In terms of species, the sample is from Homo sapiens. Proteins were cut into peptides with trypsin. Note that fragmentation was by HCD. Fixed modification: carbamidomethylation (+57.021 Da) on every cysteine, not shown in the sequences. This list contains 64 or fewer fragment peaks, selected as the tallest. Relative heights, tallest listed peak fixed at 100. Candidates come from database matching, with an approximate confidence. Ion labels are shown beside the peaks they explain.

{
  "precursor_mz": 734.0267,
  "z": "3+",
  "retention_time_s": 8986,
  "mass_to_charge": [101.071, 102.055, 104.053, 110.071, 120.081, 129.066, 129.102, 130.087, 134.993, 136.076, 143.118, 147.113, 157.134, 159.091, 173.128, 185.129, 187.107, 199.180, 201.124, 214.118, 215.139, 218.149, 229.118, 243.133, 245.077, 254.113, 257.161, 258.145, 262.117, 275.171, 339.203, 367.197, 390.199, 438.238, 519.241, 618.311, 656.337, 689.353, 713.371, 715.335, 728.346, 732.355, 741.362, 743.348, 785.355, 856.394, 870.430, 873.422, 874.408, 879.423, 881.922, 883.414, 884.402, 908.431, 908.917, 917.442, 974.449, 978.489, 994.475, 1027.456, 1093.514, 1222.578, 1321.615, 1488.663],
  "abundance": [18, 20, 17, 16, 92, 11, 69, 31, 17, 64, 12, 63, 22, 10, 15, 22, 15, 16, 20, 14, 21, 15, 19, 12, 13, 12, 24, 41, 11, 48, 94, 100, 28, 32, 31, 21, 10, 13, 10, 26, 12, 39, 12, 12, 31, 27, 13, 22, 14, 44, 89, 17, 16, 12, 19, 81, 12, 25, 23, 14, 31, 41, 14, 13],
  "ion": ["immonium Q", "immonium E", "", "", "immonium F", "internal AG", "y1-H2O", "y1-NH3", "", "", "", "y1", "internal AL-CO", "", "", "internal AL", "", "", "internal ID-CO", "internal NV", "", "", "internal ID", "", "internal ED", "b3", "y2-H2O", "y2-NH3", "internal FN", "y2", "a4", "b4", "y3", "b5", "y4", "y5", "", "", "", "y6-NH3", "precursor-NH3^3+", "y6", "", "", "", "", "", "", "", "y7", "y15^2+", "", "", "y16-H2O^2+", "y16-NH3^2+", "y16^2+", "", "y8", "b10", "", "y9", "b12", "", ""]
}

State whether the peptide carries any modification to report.
Yes; cyclisation to pyroglutamate on the N-terminus.

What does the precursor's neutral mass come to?
2199.058 Da, where the mass equals 3 times (m/z − 1.00728).

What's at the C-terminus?
It is lysine (K).

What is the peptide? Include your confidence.
[-17.0265]-QAALAGNDRNIDVFNVEDQK, 99%